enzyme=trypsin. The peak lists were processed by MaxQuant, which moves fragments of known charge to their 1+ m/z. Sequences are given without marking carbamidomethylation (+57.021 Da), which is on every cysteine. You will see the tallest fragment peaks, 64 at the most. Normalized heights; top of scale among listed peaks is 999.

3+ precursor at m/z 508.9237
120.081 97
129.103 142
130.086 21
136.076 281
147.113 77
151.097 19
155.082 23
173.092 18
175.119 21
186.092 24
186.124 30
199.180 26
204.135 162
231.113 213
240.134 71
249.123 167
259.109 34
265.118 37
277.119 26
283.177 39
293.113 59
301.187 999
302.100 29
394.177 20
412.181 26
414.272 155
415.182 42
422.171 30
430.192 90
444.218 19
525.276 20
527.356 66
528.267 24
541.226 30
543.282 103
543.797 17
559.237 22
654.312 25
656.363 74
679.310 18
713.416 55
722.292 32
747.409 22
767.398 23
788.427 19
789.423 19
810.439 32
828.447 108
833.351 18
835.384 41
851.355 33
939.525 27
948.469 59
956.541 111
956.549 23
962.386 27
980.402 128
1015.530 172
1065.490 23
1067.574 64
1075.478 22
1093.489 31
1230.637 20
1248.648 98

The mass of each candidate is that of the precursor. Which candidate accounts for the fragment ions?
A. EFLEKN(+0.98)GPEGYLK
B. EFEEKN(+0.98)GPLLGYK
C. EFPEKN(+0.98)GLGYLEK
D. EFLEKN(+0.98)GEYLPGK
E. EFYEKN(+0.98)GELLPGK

E, which is EFYEKN(+0.98)GELLPGK. b and y ions matched in the spectrum: 3 for A, 3 for B, 3 for C, 7 for D and 11 for E.

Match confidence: high
Labelled peaks:
imm. F 120.08
y1-H2O 129.10
y1-NH3 130.09
imm. Y 136.08
y1 147.11
y3(2+) 151.10
internal-PG 155.08
y2-H2O 186.12
y2 204.14
a2 249.12
b2-H2O 259.11
internal-YE-CO 265.12
b2 277.12
y3-H2O 283.18
internal-YE 293.11
y3 301.19
internal-N(+0.98)GE 302.10
y4 414.27
internal-N(+0.98)GEL 415.18
b3-H2O 422.17
internal-EKN(+0.98)G 430.19
y5 527.36
b5-H2O 679.31
y7 713.42
y8-H2O 810.44
y8 828.45
b7-H2O 851.36
y9 956.54
b8-H2O 980.40
y10-H2O 1067.57
b9-H2O 1093.49
y11-H2O 1230.64
y11 1248.65